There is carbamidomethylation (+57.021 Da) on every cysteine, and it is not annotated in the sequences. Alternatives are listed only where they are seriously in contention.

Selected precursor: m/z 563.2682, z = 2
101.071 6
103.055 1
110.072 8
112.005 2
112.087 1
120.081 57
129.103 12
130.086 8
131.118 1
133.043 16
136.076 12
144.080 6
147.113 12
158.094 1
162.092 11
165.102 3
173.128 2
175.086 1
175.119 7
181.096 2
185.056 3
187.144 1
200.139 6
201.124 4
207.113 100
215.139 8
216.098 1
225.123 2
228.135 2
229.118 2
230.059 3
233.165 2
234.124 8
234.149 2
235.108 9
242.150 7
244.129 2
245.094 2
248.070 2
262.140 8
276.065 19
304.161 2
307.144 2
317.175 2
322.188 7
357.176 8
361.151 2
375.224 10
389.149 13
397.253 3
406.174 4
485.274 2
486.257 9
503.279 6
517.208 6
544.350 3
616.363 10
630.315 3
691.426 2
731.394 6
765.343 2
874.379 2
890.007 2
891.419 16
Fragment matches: y1 at 147.113; y2 at 262.140; y3 at 375.224; y4 at 503.279; y5 at 616.363; y6 at 731.394; y7 at 891.419; b2 at 235.108; y1-H2O at 129.103; y1-NH3 at 130.086; y2-H2O at 244.129; y4-H2O at 485.274; y4-NH3 at 486.257; a2 at 207.113; int(DL-CO) at 201.124; int(DL) at 229.118; int(LQ) at 242.150; int(CD-CO) at 248.070; int(CD) at 276.065; int(DLQ) at 357.176; int(CDL) at 389.149; int(CDLQ) at 517.208; imm(Q) at 101.071; imm(F) at 120.081; imm(C(cam)) at 133.043
Likeliest peptide: SFCDLQLDK (0.99)
PTMs: only the fixed ones
Monoisotopic mass: 1124.5172 Da
Explained intensity: 72%
Bonds covered: 7 of 8
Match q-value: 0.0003

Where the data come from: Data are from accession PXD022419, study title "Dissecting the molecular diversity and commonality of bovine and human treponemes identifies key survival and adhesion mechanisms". Sample conditions: organism: Treponema pedis; material: cell pellet. Digest: trypsin. Data were collected on Q Exactive.